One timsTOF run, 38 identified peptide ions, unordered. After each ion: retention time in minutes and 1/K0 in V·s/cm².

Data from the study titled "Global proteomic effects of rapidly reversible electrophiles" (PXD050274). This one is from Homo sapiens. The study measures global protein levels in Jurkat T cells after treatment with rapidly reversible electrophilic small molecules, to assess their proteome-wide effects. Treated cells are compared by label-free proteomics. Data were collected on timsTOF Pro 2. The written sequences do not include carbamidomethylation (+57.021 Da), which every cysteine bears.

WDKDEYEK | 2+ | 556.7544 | 17.3 min | 0.880
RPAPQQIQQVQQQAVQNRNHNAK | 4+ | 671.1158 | 19.1 min | 0.892
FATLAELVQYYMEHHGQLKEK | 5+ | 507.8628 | 44.1 min | 0.814
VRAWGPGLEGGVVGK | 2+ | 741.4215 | 28.4 min | 1.029
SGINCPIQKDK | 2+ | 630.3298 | 16.7 min | 0.931
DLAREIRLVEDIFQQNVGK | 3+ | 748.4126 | 51.6 min | 0.899
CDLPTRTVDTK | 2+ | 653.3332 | 19.1 min | 0.956
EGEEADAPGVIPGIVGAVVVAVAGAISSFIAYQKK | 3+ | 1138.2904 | 56.9 min | 1.269
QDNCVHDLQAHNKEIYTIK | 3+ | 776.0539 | 23.3 min | 0.973
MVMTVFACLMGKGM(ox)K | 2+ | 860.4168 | 40.6 min | 1.156
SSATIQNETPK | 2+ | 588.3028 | 17.0 min | 0.910
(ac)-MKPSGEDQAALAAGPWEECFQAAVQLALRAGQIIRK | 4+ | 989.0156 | 56.6 min | 1.193
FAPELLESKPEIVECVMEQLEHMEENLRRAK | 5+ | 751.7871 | 51.7 min | 0.978
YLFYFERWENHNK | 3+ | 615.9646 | 34.7 min | 0.843
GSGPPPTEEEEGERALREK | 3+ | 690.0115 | 20.5 min | 0.899
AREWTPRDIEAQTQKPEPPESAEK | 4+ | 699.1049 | 24.6 min | 0.941
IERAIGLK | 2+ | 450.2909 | 19.4 min | 0.824
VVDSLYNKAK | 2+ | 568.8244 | 18.8 min | 0.933
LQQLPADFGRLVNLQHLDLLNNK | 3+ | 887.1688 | 43.3 min | 1.104
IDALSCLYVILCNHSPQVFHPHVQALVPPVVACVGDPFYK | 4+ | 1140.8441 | 52.3 min | 1.108
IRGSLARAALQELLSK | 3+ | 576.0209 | 36.1 min | 0.915
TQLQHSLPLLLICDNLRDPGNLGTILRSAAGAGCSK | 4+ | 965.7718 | 46.3 min | 1.167
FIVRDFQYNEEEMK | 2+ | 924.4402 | 31.0 min | 1.147
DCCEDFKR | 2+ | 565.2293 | 23.1 min | 0.875
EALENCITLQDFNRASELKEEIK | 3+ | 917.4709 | 35.6 min | 1.115
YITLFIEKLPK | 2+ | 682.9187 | 38.5 min | 1.037
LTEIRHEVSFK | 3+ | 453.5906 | 21.6 min | 0.793
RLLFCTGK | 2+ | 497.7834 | 24.6 min | 0.846
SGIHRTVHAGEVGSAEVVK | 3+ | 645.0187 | 17.7 min | 0.935
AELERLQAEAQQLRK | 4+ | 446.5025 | 27.4 min | 0.768
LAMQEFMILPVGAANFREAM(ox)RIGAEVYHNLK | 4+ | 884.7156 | 48.3 min | 1.068
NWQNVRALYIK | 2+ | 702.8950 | 30.5 min | 1.011
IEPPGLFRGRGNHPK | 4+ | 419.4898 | 21.0 min | 0.801
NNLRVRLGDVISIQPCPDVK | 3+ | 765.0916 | 33.7 min | 0.938
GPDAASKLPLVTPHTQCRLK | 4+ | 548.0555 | 24.7 min | 0.820
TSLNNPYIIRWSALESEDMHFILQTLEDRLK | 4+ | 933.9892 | 55.0 min | 1.101
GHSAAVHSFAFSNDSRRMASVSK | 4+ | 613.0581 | 21.5 min | 0.878
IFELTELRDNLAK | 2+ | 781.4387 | 36.9 min | 1.082